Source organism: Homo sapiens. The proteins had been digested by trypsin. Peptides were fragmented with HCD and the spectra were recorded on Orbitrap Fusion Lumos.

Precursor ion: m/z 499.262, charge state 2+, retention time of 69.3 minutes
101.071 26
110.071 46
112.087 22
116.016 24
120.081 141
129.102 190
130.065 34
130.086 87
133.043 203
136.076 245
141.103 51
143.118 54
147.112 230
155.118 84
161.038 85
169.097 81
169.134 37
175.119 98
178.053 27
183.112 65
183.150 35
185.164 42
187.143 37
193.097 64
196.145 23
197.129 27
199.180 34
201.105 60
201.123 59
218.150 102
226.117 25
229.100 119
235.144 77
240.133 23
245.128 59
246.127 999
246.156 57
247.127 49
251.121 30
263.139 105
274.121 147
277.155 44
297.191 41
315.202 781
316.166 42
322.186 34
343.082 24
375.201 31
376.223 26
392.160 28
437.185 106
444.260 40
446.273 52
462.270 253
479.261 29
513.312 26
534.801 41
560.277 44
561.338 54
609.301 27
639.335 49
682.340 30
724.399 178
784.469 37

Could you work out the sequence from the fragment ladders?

The precursor sits at m/z 499.262 with charge 2+, so the neutral mass is 996.509 Da.

y series from the C-terminal end, starting value H2O + H+ (19.018):
y1 147.112: +128.094 = K
y2 218.150: +71.038 = A
y3 315.202: +97.052 = P
y4 462.270: +147.068 = F
y5 561.338: +99.068 = V
y6 724.399: +163.061 = Y
From: last y ion; to: whole peptide (MH+); difference: 273.12 = tentatively C(+57.02) + L/I, or S + W, order unknown

Beginning at a proton (1.007), read the b ions from the N-terminus:
b2 274.121: +273.114 = tentatively C(+57.02) + L/I, or S + W, order unknown
b3 437.185: +163.064 = Y

What the steps support is <273.114>YVFPAK; they leave the rest open.

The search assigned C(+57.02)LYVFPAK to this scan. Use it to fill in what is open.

273.114 = C(+57.02)L (calculated 273.115)
Its calculated mass is 996.510 Da, and the precursor gives 996.509.

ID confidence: very high
Assignments: immonium F (120.081) | y1-H2O (129.102) | y1-NH3 (130.086) | a1 (133.043) | immonium Y (136.076) | int PA-CO (141.103) | y1 (147.112) | int PA (169.097) | y2-NH3 (201.123) | y2 (218.150) | int YV-CO (235.144) | int FP (245.128) | a2 (246.127) | int YV (263.139) | b2 (274.121) | int LY (277.155) | y3-H2O (297.191) | y3 (315.202) | int FPA (316.166) | int LYV (376.223) | b3 (437.185) | y4-H2O (444.260) | y4 (462.270) | y5 (561.338) | y6 (724.399)